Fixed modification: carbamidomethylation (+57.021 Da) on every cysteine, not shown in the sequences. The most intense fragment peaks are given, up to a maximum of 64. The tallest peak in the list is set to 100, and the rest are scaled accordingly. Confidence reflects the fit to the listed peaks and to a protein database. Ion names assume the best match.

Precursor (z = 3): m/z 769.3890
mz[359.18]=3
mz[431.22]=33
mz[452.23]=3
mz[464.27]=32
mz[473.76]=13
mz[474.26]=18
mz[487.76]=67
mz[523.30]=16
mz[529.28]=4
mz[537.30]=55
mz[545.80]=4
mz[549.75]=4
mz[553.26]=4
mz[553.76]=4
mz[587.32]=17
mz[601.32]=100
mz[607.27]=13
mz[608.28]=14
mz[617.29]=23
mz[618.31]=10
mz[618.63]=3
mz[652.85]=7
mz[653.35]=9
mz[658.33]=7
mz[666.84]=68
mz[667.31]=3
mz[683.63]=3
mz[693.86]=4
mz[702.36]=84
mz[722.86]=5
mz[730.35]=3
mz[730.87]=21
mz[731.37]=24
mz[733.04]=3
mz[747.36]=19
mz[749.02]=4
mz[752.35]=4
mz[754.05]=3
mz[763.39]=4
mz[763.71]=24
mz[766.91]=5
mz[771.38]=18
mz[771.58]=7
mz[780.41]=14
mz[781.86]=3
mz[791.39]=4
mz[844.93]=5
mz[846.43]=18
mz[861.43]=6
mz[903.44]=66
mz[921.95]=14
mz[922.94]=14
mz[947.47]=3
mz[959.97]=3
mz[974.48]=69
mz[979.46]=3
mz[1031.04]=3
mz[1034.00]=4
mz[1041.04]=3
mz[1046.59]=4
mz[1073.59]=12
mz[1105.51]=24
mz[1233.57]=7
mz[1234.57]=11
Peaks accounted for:
mz,ion
359.18,internal VQM
431.22,b8++
452.23,y8++
464.27,b4
487.76,b9++
537.30,b10++
553.26,y10++
601.32,b11++
608.28,y11-H2O++
617.29,y11++
618.31,y5
658.33,b6-NH3
666.84,b12++
702.36,b13++
730.87,b14++
731.37,b14++ isotope
747.36,y6
763.39,p-H2O+++
763.71,p-NH3+++
780.41,b15++
844.93,b16++
846.43,y7
861.43,b8
903.44,y8
921.95,y17++
974.48,y9
1073.59,b10
1105.51,y10
1233.57,y11
Suggested sequence: GRLHPNEGIVQMAGVEDNLEK (prob. 99%)
Formula: C97H160N30O33S
Precursor mass error: -1.4 ppm
Intensity explained: 78%
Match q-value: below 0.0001
Stretches of unproven order: G1-H4, P5-G8, D17-K21

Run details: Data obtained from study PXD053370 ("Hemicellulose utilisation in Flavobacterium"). The specimen is from Flavobacterium sp. F52. The sample: strain: DSM2064 (UW101); material: whole cells; medium: minimal A medium with glucose. Digestion was done with trypsin. The measurements were made on Orbitrap Fusion.